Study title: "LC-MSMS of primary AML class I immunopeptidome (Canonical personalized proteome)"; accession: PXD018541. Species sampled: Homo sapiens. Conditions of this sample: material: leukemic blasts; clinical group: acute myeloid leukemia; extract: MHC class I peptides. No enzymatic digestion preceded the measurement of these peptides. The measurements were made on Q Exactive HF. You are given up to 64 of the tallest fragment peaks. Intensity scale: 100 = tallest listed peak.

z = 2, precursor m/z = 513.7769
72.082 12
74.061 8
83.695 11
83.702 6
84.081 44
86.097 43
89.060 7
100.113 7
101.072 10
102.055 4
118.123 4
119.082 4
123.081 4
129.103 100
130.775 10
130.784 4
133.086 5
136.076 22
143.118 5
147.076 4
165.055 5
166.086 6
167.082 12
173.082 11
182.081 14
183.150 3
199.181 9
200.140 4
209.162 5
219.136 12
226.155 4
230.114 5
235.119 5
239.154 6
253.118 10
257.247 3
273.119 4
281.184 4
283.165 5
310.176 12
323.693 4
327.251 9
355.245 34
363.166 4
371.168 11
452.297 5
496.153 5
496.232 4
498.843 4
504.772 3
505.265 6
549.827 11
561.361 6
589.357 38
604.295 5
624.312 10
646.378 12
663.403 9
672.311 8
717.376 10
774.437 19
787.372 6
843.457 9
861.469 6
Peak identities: 72.082 Imm-V; 101.072 Imm-Q; 166.086 y1; 253.118 y2; 273.119 internal GQS; 323.693 b6^2; 327.251 a3; 355.245 b3; 363.166 y3-H2O; 452.297 b4; 504.772 precursor-H2O^2; 505.265 precursor-NH3^2; 561.361 a5; 589.357 b5; 646.378 b6; 672.311 y6; 774.437 b7; 843.457 b8-H2O; 861.469 b8
Match: RVVPHGQSF (99%)
Formula: C46H71N15O12
Calculated mass: 1025.5407 Da
Precursor error: -1.4 ppm
Matched intensity: 30%
Measured neutral mass: 1025.539 Da
Residues whose order the peaks leave open: R1-V3